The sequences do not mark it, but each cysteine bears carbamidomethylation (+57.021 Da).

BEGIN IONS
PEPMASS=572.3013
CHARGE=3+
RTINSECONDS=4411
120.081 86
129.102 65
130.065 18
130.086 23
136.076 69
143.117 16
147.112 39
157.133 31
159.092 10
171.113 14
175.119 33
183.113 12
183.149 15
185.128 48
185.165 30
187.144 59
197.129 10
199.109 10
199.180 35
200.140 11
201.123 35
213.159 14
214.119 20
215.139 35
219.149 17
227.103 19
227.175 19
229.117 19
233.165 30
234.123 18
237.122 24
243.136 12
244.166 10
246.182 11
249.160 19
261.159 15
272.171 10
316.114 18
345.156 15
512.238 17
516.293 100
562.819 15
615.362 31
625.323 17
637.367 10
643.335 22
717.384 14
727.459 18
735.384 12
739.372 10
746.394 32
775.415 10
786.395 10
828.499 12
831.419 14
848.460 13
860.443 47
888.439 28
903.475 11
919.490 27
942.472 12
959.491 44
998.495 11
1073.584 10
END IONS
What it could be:
- TLIDEAIAGNDQDLVK (99%)
PTMs: none; Calculated monoisotopic mass: 1713.8785 Da; Error: +2.1 ppm; Taxon: Nasonia vitripennis; Order not shown by the fragments: T1-L2, I3-A6, D11-L14
Interpreted peaks: 129.102 (y1-H2O), 130.086 (y1-NH3), 147.112 (y1), 187.144 (a2), 197.129 (b2-H2O), 215.139 (b2), 246.182 (y2), 316.114 (internal DEA), 625.323 (b6-H2O), 643.335 (b6), 717.384 (y6), 831.419 (y7), 888.439 (y8), 959.491 (y9)

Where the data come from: Sample: Nasonia vitripennis. Proteins were subjected to digestion with trypsin. Measurements were performed with Q Exactive HF as the instrument.